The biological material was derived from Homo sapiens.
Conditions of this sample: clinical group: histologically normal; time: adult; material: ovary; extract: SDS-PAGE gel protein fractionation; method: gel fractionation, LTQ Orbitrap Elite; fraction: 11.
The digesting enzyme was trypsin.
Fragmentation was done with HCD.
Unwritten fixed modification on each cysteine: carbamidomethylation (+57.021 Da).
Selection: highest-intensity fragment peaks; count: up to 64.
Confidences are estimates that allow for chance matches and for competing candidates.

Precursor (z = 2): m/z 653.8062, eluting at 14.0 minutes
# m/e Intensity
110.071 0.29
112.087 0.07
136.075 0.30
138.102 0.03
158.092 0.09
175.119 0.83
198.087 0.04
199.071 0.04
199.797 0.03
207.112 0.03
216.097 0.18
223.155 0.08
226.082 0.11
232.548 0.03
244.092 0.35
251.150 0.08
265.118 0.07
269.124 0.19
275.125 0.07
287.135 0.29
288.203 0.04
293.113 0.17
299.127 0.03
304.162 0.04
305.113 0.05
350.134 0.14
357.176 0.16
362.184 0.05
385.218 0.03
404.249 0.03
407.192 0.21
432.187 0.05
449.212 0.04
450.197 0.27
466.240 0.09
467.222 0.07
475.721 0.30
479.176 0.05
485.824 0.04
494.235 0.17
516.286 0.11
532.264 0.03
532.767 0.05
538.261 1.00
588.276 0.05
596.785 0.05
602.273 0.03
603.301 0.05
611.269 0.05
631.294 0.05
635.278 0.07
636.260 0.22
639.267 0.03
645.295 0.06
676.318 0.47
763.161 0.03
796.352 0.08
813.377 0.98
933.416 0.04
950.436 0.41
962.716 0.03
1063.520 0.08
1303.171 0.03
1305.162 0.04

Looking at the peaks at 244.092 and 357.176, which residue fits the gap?
Between the peaks lies a gap of 113.084, matching leucine or isoleucine (L/I), for which the residue mass is 113.084.

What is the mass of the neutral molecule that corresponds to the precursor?
In daltons, 1305.598, from (m/z − 1.00728) × 2.

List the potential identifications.
NEIHHCNNLR
Estimated confidence: high

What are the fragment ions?
110.071  H immonium
112.087  R-NH3 immonium
158.092  y1-NH3
175.119  y1
216.097  a2
223.155  IH-CO internal
226.082  b2-H2O
244.092  b2
251.150  IH internal
275.125  HH internal
288.203  y2
357.176  b3
385.218  y3-NH3
407.192  y6^2
466.240  a4
475.721  y7^2
494.235  b4
516.286  y4
532.264  y8^2
588.276  y9-NH3^2
596.785  y9^2
603.301  a5
631.294  b5
645.295  parent-NH3^2
676.318  y5
796.352  y6-NH3
813.377  y6
933.416  y7-NH3
950.436  y7
1063.520  y8

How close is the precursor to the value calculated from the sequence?
Taking 653.8071 as the calculated m/z, the error equals -1.4 ppm.

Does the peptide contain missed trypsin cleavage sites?
No missed sites.

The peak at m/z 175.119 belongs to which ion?
The peak at m/z 175.119 is assigned to y1, which represents the last residue (R), charge 1+.

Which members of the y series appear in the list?
y1, y2, y4, y5, y6, y7, y8 and y9.